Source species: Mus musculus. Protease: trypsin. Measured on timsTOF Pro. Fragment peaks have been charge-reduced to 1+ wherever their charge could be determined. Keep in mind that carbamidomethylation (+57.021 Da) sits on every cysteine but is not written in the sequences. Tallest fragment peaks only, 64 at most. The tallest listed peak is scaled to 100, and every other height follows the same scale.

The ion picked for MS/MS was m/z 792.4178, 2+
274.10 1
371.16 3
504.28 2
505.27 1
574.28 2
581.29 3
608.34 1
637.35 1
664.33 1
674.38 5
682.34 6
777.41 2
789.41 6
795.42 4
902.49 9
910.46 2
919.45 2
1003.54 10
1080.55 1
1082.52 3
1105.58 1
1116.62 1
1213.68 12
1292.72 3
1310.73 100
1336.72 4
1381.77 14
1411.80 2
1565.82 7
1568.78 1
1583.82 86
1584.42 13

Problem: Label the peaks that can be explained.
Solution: 504.28 -> y3; 674.38 -> y5; 789.41 -> y6; 902.49 -> y7; 1003.54 -> y8; 1116.62 -> y9; 1213.68 -> y10; 1310.73 -> y11; 1381.77 -> y12; 274.10 -> b3; 371.16 -> b4; 581.29 -> b6; 682.34 -> b7; 795.42 -> b8; 910.46 -> b9; 1080.55 -> b11; 1292.72 -> y11-18; 664.33 -> b7-18; 777.41 -> b8-18; 1583.82 -> precursor; 637.35 -> internal PPLTLD

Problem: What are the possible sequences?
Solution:
* SDAPPLTLDGIK[hydroxyisobutyryl]DR (probable, 90%)

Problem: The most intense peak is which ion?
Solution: The ion y11 gives the peak at m/z 1310.73; it corresponds to the last 11 residues (PPLTLDGIKDR), charge 1+.

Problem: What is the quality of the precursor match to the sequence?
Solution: m/z calculated: 792.4174. Resulting error: +0.5 ppm.